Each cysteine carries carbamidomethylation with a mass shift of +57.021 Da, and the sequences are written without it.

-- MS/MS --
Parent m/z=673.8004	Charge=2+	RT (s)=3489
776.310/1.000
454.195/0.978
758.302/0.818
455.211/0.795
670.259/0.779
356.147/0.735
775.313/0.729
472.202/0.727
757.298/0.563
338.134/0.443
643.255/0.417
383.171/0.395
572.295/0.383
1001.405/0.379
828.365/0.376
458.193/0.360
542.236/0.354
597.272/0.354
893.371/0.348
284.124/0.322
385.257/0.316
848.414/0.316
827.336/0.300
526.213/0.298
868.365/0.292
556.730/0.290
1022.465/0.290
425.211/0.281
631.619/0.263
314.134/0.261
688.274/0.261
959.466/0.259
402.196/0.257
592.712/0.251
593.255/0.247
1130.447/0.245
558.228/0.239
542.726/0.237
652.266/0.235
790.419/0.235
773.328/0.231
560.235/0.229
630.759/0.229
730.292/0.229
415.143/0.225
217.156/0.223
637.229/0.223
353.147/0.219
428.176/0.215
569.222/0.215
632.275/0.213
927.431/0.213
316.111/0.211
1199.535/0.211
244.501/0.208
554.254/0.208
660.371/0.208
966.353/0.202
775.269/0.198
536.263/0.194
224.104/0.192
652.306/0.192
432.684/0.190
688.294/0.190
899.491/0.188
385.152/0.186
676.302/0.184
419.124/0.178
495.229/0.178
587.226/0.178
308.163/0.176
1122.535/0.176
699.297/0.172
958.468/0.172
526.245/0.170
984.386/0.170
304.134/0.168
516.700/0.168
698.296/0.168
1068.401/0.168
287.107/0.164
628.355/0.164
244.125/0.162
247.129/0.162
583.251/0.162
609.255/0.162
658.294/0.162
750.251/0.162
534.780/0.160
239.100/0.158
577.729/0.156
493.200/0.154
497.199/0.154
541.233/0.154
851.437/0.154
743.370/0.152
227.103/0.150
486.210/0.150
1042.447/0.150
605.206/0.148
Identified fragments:
ion	m/z
y2	217.156
y5	572.295
b5	458.193
b6	587.226
b7	688.274
b8	775.313
b10	1001.405
b11	1130.447
b6-H2O	569.222
b7-H2O	670.259
b8-H2O	757.298
Candidates:
  TDSPGETSPEEVV, confident, 99%
Elemental formula: C55H87N13O26
Calculated monoisotopic mass: 1345.5885 Da
Matched intensity: 16%
Protein's organism: Schizosaccharomyces pombe
Neutral mass: 1345.586 Da
Order not fixed by the main ion series: T1-G5, P9-E10

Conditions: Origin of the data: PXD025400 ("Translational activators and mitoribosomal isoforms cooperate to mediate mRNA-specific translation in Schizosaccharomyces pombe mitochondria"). Biological source: Schizosaccharomyces pombe 927. The sample: material: mitochondria; extract: anti-cMyc immunoprecipitate. Proteins were subjected to digestion with trypsin. The measurements were made on timsTOF Pro.